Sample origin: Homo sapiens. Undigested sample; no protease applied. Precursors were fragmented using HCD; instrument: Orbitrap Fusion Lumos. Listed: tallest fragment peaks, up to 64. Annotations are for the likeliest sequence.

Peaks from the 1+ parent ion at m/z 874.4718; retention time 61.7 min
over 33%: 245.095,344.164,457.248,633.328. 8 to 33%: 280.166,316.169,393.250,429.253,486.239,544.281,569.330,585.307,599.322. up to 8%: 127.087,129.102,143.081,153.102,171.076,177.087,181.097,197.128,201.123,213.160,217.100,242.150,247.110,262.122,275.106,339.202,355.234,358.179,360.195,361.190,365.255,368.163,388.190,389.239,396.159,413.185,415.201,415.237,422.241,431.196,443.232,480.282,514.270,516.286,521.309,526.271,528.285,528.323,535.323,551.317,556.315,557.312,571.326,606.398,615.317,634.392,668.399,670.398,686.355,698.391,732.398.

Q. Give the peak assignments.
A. b2 (143.081), y2 (177.087), b3 (242.150), b4 (339.202), y4 (389.239), b5-CH4SO (422.241), b5 (486.239), b6-CH4SO (521.309), a6 (557.312), y6-CH4SO (569.330), b6 (585.307), y6-H2O (615.317), y6 (633.328), b7-CH4SO (634.392), y7-CH4SO (668.399), a7 (670.398), b7 (698.391), y7 (732.398)

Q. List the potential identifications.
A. AAVPM[+15.9949]VLSA
P(correct): 0.99
Close rivals: none in contention

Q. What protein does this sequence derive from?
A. Interferon alpha-inducible protein 27, mitochondrial (IFI27, P40305), residues 45 to 53.